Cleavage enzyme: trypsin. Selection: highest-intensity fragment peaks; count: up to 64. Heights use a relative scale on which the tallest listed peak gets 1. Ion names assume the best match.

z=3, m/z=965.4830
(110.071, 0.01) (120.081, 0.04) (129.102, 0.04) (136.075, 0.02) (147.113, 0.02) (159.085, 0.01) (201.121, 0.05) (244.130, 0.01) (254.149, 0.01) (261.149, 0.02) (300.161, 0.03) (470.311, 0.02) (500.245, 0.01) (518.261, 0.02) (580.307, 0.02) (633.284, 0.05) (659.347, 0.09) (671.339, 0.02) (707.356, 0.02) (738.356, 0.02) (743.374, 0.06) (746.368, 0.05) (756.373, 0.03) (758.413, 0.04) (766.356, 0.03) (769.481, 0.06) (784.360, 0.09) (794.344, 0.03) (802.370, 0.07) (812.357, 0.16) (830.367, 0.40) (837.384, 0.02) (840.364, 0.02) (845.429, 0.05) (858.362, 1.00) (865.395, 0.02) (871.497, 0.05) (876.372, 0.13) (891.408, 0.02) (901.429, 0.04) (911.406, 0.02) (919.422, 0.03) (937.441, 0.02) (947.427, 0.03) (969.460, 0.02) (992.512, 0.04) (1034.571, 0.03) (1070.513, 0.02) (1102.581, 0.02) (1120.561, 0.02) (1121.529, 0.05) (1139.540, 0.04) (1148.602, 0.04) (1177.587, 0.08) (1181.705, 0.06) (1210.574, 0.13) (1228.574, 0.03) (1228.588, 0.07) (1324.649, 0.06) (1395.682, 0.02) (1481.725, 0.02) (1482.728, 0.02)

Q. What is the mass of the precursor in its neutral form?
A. Applying (m/z − 1.00728) × 3 yields 2893.427 Da.

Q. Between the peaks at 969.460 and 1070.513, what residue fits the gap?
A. Observed 101.053, residue mass 101.048, matched to threonine (T).

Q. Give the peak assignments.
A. {"y1 +K": 147.113, "y4 +EQN": 518.261, "y5 +D": 633.284, "y6 +I": 746.368, "y7 +V": 845.429, "y8 +F": 992.512, "y9 +Q": 1120.561, "y10 +G": 1177.587, "y11 +F": 1324.649, "y12 +A": 1395.682, "y13 +S": 1482.728, "b2 +TV": 201.121, "b5 +IHE": 580.307, "b6 +Y": 743.374, "b8 +PE": 969.460, "b9 +T": 1070.513, "b11 +SA": 1228.588, "b12^2 +L": 671.339, "y1-H2O": 129.102, "y2-NH3": 244.130, "y4-H2O": 500.245, "b10-H2O": 1139.540, "b11-H2O": 1210.574, "b14-H2O": 1481.725, "immonium H": 110.071, "immonium F": 120.081, "immonium Y": 136.075}

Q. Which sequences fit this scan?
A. TVIHEYPETSALASAFGQFVIDEQNK
Assignment confidence: 99%
Competing matches: none close